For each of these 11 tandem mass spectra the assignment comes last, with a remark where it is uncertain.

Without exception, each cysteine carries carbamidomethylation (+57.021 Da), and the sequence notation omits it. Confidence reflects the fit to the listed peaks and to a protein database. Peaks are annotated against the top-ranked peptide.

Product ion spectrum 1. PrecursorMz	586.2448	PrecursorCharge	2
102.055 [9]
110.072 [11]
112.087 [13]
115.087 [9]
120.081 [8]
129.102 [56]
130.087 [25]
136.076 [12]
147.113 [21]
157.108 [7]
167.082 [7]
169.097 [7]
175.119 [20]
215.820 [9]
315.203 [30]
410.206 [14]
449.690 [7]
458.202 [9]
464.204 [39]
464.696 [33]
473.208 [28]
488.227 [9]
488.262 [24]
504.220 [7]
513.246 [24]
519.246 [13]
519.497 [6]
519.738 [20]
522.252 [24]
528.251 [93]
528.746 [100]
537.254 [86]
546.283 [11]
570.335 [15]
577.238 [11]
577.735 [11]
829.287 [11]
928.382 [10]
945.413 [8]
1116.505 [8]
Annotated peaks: nothing assigned
Top hit: unidentified

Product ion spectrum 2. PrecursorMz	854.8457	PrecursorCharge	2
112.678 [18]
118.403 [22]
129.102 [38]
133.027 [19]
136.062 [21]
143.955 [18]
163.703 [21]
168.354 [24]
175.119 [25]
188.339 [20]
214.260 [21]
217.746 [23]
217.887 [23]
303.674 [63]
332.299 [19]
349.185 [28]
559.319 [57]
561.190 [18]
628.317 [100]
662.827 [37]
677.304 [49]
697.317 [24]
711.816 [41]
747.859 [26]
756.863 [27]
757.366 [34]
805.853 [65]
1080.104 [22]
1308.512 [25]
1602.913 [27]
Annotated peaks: nothing assigned
Top hit: not identified

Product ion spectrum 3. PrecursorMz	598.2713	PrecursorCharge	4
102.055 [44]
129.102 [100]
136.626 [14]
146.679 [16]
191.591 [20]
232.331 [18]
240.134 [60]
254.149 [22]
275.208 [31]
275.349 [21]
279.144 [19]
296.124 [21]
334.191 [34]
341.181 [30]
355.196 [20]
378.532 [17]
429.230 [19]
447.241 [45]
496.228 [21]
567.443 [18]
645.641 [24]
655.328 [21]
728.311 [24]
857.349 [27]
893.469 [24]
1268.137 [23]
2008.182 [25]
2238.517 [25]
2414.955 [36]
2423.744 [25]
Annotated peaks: nothing assigned
Top hit: unknown

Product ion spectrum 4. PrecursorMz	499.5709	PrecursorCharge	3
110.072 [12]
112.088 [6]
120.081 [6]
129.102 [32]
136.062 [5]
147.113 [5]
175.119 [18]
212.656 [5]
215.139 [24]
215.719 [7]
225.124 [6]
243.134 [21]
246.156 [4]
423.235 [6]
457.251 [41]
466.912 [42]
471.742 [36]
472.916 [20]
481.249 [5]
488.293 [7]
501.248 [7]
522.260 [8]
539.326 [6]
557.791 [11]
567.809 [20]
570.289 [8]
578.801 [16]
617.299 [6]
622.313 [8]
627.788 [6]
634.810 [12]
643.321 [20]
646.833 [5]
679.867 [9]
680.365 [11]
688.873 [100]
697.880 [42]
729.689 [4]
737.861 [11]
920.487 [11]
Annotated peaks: nothing assigned
Top hit: unknown

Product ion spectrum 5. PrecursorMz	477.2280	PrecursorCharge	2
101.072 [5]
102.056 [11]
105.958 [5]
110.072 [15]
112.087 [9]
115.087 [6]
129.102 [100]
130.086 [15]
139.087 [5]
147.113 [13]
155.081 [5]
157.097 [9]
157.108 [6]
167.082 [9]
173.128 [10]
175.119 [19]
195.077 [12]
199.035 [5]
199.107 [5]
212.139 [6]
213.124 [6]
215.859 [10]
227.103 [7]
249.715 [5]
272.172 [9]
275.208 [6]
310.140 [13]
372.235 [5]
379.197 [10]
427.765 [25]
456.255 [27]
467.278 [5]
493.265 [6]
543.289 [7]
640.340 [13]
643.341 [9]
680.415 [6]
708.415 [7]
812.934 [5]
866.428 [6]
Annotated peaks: nothing assigned
Top hit: none found

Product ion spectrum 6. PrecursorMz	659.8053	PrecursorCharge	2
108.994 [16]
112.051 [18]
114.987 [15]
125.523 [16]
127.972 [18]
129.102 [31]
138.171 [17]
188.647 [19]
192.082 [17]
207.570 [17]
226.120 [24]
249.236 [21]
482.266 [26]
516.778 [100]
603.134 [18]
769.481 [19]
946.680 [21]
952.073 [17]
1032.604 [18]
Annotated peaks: nothing assigned
Top hit: unidentified

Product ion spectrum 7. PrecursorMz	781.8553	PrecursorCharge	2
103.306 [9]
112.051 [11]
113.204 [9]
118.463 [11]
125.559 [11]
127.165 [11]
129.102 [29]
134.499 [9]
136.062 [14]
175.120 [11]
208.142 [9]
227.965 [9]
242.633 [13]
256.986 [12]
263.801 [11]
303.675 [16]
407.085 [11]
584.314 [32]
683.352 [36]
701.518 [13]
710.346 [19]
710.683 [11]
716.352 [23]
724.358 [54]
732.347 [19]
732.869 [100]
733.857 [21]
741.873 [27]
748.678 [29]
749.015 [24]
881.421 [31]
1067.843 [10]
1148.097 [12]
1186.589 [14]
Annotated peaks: nothing assigned
Top hit: unknown

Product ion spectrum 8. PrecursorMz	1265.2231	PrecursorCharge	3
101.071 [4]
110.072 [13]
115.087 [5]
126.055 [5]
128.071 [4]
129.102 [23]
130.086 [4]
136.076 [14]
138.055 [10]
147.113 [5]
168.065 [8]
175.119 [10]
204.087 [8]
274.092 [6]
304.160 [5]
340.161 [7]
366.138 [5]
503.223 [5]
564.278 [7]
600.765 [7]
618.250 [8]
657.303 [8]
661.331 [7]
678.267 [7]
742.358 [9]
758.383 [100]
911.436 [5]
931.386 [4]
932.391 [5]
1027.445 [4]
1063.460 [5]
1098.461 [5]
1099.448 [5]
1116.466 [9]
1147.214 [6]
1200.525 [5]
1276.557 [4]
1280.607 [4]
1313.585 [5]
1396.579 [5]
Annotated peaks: nothing assigned
Top hit: no confident match

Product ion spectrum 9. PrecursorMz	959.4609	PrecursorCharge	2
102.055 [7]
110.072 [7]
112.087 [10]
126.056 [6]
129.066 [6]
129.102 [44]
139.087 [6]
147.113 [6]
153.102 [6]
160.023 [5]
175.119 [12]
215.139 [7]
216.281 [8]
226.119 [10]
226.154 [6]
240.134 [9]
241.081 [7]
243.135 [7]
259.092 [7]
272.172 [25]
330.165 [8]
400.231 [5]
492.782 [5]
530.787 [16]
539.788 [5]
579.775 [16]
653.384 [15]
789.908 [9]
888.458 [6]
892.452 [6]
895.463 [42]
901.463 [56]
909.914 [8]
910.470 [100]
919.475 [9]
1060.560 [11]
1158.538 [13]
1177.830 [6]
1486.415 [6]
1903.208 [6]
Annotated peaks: nothing assigned
Top hit: no confident match

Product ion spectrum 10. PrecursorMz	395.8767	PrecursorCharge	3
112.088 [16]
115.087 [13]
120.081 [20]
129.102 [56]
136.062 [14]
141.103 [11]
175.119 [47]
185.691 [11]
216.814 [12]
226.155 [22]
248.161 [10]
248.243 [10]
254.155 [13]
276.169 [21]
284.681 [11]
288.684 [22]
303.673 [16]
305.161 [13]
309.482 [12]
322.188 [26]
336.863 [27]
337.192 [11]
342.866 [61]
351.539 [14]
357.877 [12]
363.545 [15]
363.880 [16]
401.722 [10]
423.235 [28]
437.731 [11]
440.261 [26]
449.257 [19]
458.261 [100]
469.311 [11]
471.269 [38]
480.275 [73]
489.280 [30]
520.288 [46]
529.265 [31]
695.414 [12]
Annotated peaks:
175.119: y1 +R
322.188: y2 +F
423.235: y3 +T
520.288: y4 +P
529.265: y8 2+
305.161: y2-NH3
480.275: y8-H3PO4 2+
284.681: b5-H3PO4 2+
112.088: imm(R-NH3)
120.081: imm(F)
Top hit: KIRTS[+79.9663]PTFR (very likely, 90%) or KIRT[+79.9663]SPTFR (long shot, 10%)
The site of the modification is ambiguous.

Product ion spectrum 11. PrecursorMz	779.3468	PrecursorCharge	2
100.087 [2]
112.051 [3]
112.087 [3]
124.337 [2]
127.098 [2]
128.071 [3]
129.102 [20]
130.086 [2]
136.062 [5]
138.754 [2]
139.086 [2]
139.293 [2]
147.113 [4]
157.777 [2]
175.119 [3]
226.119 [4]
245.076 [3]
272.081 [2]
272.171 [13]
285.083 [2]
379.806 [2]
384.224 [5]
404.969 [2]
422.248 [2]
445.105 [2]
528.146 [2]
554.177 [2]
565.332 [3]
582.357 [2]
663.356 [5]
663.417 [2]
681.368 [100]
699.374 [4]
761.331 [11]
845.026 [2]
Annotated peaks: nothing assigned
Top hit: no peptide assigned

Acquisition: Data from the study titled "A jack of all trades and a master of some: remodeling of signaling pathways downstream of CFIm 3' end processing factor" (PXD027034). The sample was obtained from Homo sapiens. Instrument of acquisition: Q Exactive HF.